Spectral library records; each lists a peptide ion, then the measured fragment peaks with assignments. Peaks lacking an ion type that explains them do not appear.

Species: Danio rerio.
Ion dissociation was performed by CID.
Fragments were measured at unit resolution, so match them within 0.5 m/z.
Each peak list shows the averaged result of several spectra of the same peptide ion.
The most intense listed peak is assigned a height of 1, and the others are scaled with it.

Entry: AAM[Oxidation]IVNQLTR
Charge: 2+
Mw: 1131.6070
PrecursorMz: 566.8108
mass_to_charge: [276.00, 290.20, 375.20, 389.40, 403.20, 495.80, 502.40, 503.40, 517.40, 557.80, 631.40, 632.40, 730.40, 731.60, 843.60, 857.60, 858.60]
RelativeIntensity: [0.31, 0.14, 0.22, 0.19, 0.27, 0.33, 0.41, 0.16, 0.23, 0.36, 1.00, 0.22, 0.63, 0.25, 0.36, 0.32, 0.11]
assignment: ["y2", "b3", "a4", "y3", "b4", "y8++", "b5", "b5 13C", "y4", "parent-H2O++", "y5", "y5 13C", "y6", "y6 13C", "y7", "b8", "b8 13C"]
Certainty: 99%

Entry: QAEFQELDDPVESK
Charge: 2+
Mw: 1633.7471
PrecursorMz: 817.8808
mass_to_charge: [363.20, 559.40, 560.40, 587.40, 674.40, 715.40, 716.40, 717.40, 789.40, 790.40, 809.00, 829.40, 846.60, 902.60, 903.60, 944.40, 945.40, 1031.60, 1032.60, 1059.60, 1076.60, 1142.60, 1306.60]
RelativeIntensity: [0.07, 0.56, 0.12, 0.08, 0.26, 0.08, 0.33, 0.12, 0.31, 0.14, 1.00, 0.09, 0.08, 0.33, 0.09, 0.09, 0.06, 0.24, 0.10, 0.12, 0.17, 0.08, 0.08]
assignment: ["y3", "y5", "y5 13C", "b5-NH3", "y6", "b6-H2O", "b6-NH3", "b6-NH3 13C", "y7", "y7 13C", "parent-H2O++", "b7-NH3", "b7", "y8", "y8 13C", "b8-NH3", "b8-NH3 13C", "y9", "y9 13C", "b9-NH3", "b9", "y10-NH3", "y11"]
Certainty: 99%